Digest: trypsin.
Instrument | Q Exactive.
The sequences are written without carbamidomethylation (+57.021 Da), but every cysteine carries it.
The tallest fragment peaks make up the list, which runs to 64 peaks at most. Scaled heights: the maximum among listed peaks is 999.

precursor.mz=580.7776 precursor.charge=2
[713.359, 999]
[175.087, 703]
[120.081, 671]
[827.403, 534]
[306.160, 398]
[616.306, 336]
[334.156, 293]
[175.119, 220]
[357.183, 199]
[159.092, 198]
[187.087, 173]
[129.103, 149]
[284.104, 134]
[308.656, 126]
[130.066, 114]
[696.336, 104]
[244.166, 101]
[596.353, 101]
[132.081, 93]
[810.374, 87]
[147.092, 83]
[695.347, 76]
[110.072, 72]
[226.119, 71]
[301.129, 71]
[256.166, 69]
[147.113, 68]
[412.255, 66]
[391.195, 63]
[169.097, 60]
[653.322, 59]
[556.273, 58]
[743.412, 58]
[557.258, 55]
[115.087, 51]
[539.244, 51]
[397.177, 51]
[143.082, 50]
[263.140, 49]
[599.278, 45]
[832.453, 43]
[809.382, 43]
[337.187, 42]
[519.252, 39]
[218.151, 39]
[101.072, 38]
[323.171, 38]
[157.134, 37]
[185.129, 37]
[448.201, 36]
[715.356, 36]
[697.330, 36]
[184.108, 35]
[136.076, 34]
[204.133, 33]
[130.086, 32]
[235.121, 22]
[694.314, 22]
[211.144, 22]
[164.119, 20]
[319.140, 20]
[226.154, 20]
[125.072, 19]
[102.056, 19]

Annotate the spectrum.
175.12 y1, 391.20 y3, 519.25 y4, 616.31 y5, 308.66 y5++, 713.36 y6, 357.18 y6++, 827.40 y7, 334.16 b2, 448.20 b3, 599.28 y5-NH3, 695.35 y6-H2O, 696.34 y6-NH3, 810.37 y7-NH3, 306.16 a2, 226.12 int(PQ), 301.13 int(WN), 323.17 int(PPQ), 539.24 int(PPQSE), 101.07 Q immonium, 102.06 E immonium, 120.08 F immonium, 159.09 W immonium

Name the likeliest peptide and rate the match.
FWNPPQSER
Estimated confidence: 99%